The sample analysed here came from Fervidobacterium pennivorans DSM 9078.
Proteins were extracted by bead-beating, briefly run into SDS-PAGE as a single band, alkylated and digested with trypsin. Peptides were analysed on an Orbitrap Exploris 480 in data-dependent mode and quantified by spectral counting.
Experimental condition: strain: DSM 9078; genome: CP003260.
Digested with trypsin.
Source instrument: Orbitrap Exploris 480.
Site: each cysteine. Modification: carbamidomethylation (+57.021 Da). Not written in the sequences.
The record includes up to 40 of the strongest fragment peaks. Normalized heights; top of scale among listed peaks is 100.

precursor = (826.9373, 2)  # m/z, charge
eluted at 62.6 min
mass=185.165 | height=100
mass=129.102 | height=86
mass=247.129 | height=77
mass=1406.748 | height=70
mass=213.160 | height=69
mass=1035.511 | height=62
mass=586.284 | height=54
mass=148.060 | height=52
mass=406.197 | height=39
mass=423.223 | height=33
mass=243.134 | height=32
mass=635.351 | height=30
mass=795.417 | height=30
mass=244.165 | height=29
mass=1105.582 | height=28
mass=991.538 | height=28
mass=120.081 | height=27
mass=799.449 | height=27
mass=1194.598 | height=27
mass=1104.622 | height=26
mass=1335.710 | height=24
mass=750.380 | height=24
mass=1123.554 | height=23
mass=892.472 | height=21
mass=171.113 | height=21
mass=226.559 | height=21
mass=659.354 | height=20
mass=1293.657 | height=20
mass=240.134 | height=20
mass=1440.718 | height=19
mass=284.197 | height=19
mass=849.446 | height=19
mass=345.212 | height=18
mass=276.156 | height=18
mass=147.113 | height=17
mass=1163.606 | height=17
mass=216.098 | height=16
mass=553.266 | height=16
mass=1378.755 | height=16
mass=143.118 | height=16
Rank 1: VIACITHPVLSSGAVE (firm, 99%)
Modified residues: only the fixed ones
Theoretical neutral mass: 1651.8603 Da
Bond coverage: 9 of 15
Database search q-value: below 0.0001
Protein: Ribose-phosphate pyrophosphokinase (prs, H9UBV1)
Peptide ends: one end was not made by the enzyme
Order not fixed by the main ion series: V1-I2, C4-H7, S11-G13
Fragment matches: 143.118: AV-CO internal, 148.060: y1, 171.113: AV internal, 185.165: a2, 213.160: b2, 216.098: SGA internal, 247.129: y2, 284.197: b3, 659.354: b13-H2O²⁺, 795.417: b7, 892.472: b8, 991.538: b9, 1104.622: b10, 1335.710: b13, 1378.755: a14, 1406.748: b14, 1440.718: y14